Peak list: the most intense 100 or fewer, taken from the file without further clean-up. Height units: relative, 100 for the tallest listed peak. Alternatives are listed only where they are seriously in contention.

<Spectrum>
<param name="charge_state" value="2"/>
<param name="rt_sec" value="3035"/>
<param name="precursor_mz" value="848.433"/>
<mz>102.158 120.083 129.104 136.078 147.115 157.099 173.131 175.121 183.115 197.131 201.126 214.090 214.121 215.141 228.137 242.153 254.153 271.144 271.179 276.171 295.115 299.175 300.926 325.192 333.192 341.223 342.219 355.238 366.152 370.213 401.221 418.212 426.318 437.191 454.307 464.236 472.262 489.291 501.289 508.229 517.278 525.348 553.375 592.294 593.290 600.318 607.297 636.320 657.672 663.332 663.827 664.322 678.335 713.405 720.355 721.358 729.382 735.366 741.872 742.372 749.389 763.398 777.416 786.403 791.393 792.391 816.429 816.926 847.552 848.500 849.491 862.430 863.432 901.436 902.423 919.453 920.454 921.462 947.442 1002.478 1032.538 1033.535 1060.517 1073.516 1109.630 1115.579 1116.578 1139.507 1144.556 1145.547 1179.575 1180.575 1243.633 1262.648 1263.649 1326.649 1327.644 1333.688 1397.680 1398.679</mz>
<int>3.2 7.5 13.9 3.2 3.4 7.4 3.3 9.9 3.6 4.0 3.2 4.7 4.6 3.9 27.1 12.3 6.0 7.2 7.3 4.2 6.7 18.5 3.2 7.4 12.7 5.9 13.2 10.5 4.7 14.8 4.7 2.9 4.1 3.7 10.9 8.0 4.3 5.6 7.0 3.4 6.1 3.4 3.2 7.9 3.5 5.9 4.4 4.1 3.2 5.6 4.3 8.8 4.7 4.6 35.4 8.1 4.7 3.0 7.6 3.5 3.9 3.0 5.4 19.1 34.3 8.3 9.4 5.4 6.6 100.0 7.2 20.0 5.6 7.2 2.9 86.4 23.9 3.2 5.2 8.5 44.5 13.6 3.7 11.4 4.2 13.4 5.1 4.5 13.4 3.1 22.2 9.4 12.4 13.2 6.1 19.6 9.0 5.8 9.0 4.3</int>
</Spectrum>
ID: GVAAAFM(ox)LGAAGAQMGTR (firm, 99%)
Mods: oxidation on M7 | Bonds covered: 16 of 17 | Measured neutral mass: 1694.851 Da
Peak annotations: 120.083 = Imm-F; 129.104 = a2; 157.099 = b2; 175.121 = y1; 214.121 = internal AAA; 228.137 = b3; 242.153 = internal VAA; 271.144 = internal AAGA; 271.179 = a4; 276.171 = y2; 295.115 = internal FM(ox); 299.175 = b4; 333.192 = y3; 342.219 = a5; 366.152 = internal AFM(ox); 370.213 = b5; 437.191 = internal AAFM(ox); 464.236 = y4; 489.291 = a6; 517.278 = b6; 592.294 = y5; 600.318 = b7-CH4SO; 636.320 = a7; 663.332 = y6; 664.322 = b7; 713.405 = b8-CH4SO; 720.355 = y7; 721.358 = y7+i; 791.393 = y8; 792.391 = y8+i; 816.429 = parent-CH4SO^2; 816.926 = parent-CH4SO^2+i; 862.430 = y9; 863.432 = y9+i; 901.436 = y10-H2O; 902.423 = y10-NH3; 919.453 = y10; 920.454 = y10+i; 921.462 = y10+2i; 1032.538 = y11; 1033.535 = y11+i; 1115.579 = y12-CH4SO; 1116.578 = y12-CH4SO+i; 1179.575 = y12; 1180.575 = y12+i; 1262.648 = y13-CH4SO; 1263.649 = y13-CH4SO+i; 1326.649 = y13; 1327.644 = y13+i; 1333.688 = y14-CH4SO; 1397.680 = y14; 1398.679 = y14+i

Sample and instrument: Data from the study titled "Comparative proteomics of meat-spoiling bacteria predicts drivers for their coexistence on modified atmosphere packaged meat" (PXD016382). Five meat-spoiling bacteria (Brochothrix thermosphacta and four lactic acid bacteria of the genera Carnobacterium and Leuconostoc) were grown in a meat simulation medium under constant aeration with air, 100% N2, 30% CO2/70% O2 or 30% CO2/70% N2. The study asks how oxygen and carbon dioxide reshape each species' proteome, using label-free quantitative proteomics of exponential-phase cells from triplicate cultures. Recorded for this sample: material: bacterial cells; medium: meat simulation medium; time: exponential growth phase. Digest: trypsin. Peptides were fragmented with HCD and the spectra were recorded on Q Exactive HF-X.